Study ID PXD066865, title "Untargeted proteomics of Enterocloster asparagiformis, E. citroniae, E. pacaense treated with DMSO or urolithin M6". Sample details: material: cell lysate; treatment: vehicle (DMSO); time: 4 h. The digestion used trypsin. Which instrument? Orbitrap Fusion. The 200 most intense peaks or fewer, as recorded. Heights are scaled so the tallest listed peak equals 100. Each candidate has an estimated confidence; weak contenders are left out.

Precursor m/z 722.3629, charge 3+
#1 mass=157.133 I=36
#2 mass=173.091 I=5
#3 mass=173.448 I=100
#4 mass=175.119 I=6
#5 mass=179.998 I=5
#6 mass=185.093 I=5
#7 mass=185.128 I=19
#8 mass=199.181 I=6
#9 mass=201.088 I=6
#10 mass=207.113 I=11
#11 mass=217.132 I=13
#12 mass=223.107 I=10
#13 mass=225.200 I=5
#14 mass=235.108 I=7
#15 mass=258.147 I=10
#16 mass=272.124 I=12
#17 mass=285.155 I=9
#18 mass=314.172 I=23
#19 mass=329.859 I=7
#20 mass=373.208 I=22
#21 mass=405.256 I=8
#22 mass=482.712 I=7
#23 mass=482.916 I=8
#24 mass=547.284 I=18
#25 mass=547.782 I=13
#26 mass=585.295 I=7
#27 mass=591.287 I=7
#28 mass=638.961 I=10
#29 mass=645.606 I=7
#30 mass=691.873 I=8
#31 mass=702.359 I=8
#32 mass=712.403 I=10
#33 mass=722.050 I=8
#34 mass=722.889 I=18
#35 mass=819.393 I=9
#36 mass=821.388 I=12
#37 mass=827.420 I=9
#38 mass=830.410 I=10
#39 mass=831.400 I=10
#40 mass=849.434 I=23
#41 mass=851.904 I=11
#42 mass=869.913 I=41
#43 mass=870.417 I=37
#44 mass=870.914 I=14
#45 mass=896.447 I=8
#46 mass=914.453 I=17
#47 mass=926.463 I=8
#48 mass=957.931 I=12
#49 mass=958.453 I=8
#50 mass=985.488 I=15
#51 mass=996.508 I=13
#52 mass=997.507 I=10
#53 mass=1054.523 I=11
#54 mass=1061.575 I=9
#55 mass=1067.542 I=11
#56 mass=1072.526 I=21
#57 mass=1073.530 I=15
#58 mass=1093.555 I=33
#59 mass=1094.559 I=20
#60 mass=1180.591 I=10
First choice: VRDLLDDSASPFFESLPEK
Reliability: near certain
Alternative assignments: none in contention
Molecular formula: C97H149N23O33
Monoisotopic mass: 2164.0688 Da
Intensity explained: 36%
Cleavages seen: 9 of 18
Neutral mass: 2164.067 Da
Order taken from the database: V1-D6, E14-L16, P17-K19
Annotated peaks: 1093.555 = y(9); 849.434 = y(7); 373.208 = y(3); 1072.526 = b(10); 1094.559 = y(9) isotope; 547.284 = y(9) 2+; 914.453 = b(8); 985.488 = b(9); 1073.530 = b(10) isotope; 996.508 = y(8); 547.782 = y(9) 2+ isotope; 1054.523 = b(10)-H2O; 1180.591 = y(10); 712.403 = b(6); 258.147 = y(2)-H2O; 831.400 = b(15)-H2O 2+; 997.507 = y(8) isotope; 827.420 = b(7); 896.447 = b(8)-H2O; 702.359 = y(6); 585.295 = b(11) 2+